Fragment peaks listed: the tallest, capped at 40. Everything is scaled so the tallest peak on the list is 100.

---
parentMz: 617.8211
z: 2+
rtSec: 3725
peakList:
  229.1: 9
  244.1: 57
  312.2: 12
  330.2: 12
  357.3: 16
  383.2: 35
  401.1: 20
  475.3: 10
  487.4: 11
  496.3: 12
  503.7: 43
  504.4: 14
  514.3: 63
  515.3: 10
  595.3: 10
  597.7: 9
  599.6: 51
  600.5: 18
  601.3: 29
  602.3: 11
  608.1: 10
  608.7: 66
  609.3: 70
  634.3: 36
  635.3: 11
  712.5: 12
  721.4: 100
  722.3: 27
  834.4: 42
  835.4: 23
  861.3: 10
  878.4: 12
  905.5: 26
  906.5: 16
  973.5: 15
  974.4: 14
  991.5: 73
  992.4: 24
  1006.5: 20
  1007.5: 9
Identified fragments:
- 244.1: y2
- 357.3: y3
- 634.3: y5
- 721.4: y6
- 834.4: y7
- 905.5: y8
- 1006.5: y9
- 503.7: y9++
- 229.1: b2
- 330.2: b3
- 401.1: b4
- 514.3: b5
- 601.3: b6
- 878.4: b8
- 991.5: b9
- 312.2: b3-H2O
- 383.2: b4-H2O
- 496.3: b5-H2O
- 861.3: b8-NH3
- 973.5: b9-H2O
- 608.7: p-H2O++
- 515.3: b5 iso1
- 602.3: b6 iso1
- 635.3: y5 iso1
- 722.3: y6 iso1
- 835.4: y7 iso1
- 906.5: y8 iso1
- 992.4: b9 iso1
- 1007.5: y9 iso1
Match: DLTALSNM[+31.9898]LPK
Probability correct: 85%
Mods: dioxidation on M8
Calculated monoisotopic mass: 1233.6275 Da
Explained intensity: 79%
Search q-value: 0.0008
Source protein: Aminopeptidase N (ANPEP, P15144)
Protein's organism: Homo sapiens

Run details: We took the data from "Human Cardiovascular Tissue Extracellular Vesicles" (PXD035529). Experimental condition: organism: Homo sapiens; material: carotid artery tissue extracellular vesicles. Peptides were produced with trypsin as the protease. Fragmentation by CID; spectra measured on Orbitrap Fusion Lumos. Fragment tolerance: 0.5 m/z.